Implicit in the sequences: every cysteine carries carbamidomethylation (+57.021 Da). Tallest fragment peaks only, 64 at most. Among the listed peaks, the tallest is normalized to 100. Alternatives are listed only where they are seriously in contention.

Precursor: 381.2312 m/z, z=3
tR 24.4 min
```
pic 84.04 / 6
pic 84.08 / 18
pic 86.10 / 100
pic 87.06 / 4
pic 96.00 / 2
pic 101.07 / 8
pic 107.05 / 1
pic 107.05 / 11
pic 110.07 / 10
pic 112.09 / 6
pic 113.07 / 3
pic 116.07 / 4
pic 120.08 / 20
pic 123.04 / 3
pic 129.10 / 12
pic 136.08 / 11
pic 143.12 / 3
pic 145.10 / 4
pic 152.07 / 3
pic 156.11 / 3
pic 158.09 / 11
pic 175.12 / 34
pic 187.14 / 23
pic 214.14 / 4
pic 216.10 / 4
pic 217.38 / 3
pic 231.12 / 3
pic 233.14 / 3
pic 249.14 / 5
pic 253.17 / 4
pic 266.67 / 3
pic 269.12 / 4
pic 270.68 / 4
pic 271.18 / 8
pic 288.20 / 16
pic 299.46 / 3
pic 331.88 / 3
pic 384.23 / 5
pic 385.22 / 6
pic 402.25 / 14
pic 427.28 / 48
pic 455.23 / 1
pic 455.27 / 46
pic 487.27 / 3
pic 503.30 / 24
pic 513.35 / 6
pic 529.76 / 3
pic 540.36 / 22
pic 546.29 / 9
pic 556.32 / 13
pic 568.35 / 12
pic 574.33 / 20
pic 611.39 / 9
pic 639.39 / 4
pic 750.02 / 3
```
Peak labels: 86.10 -> Imm-L/I, 87.06 -> Imm-N, 112.09 -> Imm-R-NH3, 158.09 -> y(1)-NH3, 175.12 -> y(1), 216.10 -> internal TN, 253.17 -> b(2)-NH3, 271.18 -> y(2)-NH3, 288.20 -> y(2), 384.23 -> b(4), 385.22 -> y(3)-NH3, 402.25 -> y(3), 427.28 -> a(5), 455.27 -> b(5), 503.30 -> y(4), 540.36 -> a(6), 556.32 -> y(5)-H2O, 568.35 -> b(6), 574.33 -> y(5), 639.39 -> b(7)
Peptide: LRGGAIATNLR (near certain)
Mods: none; Molecular formula: C48H88N18O14; Calculated mass: 1140.6727 Da; Share of listed intensity explained: 65%; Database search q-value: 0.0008; From protein: CD177 molecule (Cd177, M0R8W9); Position in protein: 361-371; Stretches of unproven order: L1-G4

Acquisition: Sample: Rattus rattus. Experimental condition: material: limb bone; extract: acid-insoluble guanidine hydrochloride extract. The protease here was trypsin. Recorded on Q Exactive HF.